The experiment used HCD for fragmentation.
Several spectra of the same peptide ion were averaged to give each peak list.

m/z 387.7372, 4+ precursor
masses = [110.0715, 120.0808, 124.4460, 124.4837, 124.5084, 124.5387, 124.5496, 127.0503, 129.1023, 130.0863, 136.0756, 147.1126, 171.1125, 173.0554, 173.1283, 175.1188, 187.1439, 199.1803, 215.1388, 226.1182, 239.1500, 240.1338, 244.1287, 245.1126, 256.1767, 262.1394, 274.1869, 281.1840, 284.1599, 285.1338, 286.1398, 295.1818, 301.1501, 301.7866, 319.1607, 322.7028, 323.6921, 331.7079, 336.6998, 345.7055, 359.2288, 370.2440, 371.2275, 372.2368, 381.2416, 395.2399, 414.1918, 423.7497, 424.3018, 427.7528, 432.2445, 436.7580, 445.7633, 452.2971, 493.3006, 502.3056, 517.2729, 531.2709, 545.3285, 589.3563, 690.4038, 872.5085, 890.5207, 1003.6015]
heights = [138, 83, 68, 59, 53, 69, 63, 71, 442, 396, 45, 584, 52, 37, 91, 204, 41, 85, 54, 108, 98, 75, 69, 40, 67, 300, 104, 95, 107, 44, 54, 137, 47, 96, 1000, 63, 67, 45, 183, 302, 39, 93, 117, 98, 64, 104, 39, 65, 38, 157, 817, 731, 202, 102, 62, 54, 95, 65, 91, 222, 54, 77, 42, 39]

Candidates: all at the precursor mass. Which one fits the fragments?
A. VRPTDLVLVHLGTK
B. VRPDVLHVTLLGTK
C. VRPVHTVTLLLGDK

Option C. Looking at matched b and y ions, we get 2 for A, 3 for B and 16 for C.

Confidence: almost certain, 99%
Identified fragments: 319.16 [y3], 432.24 [y4], 436.76 [b8-H2O++], 147.11 [y1], 129.10 [y1-H2O], 130.09 [y1-NH3], 345.71 [b6++], 262.14 [y2], 589.36 [b5], 445.76 [b8++], 336.70 [b6-H2O++], 110.07 [imm(H)], 295.18 [b5++], 371.23 [y7-H2O++], 395.24 [b7++], 452.30 [b4], 239.15 [b2-NH3], 545.33 [y5], 120.08 [b2-NH3++], 872.51 [b8-H2O], 244.13 [y2-H2O], 256.18 [b2], 493.30 [b9-H2O++], 690.40 [b6], 215.14 [internal-TL], 502.31 [b9++], 286.14 [internal-LGD], 171.11 [internal-LG], 301.15 [y3-H2O], 890.52 [b8], 187.14 [internal-TL-CO], 245.11 [y2-NH3], 1003.60 [b9], 424.30 [a4], 173.06 [internal-GD]